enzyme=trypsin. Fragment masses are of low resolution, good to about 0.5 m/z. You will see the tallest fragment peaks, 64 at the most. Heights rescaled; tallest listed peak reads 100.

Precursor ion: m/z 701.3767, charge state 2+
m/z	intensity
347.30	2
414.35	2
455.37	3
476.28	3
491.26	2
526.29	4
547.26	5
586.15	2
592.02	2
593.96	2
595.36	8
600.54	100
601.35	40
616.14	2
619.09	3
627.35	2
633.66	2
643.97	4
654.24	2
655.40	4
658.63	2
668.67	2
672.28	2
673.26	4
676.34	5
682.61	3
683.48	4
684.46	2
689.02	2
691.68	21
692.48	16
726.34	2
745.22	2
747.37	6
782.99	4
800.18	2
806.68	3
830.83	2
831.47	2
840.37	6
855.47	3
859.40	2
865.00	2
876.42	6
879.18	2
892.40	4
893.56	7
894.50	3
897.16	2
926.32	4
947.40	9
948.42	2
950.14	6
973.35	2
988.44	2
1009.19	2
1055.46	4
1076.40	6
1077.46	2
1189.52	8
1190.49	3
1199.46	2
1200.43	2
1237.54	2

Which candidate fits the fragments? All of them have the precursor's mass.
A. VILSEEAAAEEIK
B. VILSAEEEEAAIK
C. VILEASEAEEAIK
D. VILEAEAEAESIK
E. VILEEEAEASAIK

Chosen: D (VILEAEAEAESIK).

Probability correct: 0.99
Labelled peaks: 347.30 y3; 476.28 y4; 547.26 y5; 676.34 y6; 747.37 y7; 876.42 y8; 947.40 y9; 1076.40 y10; 1189.52 y11; 595.36 y11 2+; 455.37 b4; 526.29 b5; 655.40 b6; 726.34 b7; 855.47 b8; 926.32 b9; 1055.46 b10; 948.42 y9 isotope; 1077.46 y10 isotope; 1190.49 y11 isotope